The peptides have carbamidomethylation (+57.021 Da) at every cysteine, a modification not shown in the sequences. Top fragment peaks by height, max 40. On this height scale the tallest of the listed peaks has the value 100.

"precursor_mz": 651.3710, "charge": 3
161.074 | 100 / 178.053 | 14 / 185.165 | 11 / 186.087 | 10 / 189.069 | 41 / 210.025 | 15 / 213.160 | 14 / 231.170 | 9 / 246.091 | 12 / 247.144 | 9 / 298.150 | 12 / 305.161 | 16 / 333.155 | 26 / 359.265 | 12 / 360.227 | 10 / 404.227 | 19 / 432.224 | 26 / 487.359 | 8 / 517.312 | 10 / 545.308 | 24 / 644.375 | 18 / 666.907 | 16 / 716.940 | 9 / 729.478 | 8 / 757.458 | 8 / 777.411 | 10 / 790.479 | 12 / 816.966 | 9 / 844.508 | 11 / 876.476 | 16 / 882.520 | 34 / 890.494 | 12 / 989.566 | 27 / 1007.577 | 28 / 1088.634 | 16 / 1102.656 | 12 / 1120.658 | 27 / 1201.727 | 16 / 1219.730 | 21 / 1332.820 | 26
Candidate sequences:
  GMGGAFVLVLYDELKKVI 99%
PTMs: none | Elemental formula: C92H150N20O24S | Error: +3.0 ppm | Explained intensity: 65% | Cleavages seen: 11 of 17 | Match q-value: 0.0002 | Protein match: ADP/ATP translocase 3 (SLC25A6, P12236) | Precursor neutral mass: 1951.091 Da
Explained peaks: 161.07 [a2], 186.09 [internal GGA], 189.07 [b2], 213.16 [y2-H2O], 231.17 [y2], 246.09 [b3], 247.14 [internal FV], 333.16 [internal GGAF], 359.27 [y3], 360.23 [internal FVL], 487.36 [y4], 666.91 [y11^2+], 729.48 [y6], 844.51 [y7], 882.52 [y16^2+], 989.57 [y8-H2O], 1007.58 [y8], 1102.66 [y9-H2O], 1120.66 [y9], 1201.73 [y10-H2O], 1219.73 [y10], 1332.82 [y11]

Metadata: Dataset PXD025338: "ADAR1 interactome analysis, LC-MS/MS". Sampled organism(s): Homo sapiens. Transduced HEK-293T cells lysed in 1% NP-40; anti-FLAG or anti-MYC immunoprecipitation, urea wash and 8 M urea elution; LC-MS/MS on Q Exactive, searched as human isoforms database. The sample: strain: HEK-293T; material: cells. Digestion protease: trypsin. Mass spectrometer Q Exactive, fragmentation HCD.